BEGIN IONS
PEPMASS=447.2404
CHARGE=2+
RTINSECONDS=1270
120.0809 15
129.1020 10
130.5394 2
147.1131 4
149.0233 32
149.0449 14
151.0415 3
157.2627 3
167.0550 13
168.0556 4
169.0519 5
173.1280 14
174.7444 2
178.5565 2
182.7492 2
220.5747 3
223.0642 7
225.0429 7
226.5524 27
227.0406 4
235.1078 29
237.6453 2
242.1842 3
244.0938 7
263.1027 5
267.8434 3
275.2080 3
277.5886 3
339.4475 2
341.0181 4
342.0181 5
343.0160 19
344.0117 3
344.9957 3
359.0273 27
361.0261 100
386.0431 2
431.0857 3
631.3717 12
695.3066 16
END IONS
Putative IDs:
1. DFNELKK, probability 75%
Neutral mass: 892.466 Da
Ion assignments: 147.11 is y1 | 275.21 is y2 | 631.37 is y5 | 263.10 is b2 | 129.10 is y1-H2O | 235.11 is a2 | 120.08 is immonium F

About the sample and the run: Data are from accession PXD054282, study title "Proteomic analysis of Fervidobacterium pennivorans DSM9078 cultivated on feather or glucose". Sample species: Fervidobacterium pennivorans DSM 9078. Conditions of this sample: strain: DSM 9078; genome: CP003260. Digestion enzyme: trypsin. The measurements were made on Orbitrap Exploris 480.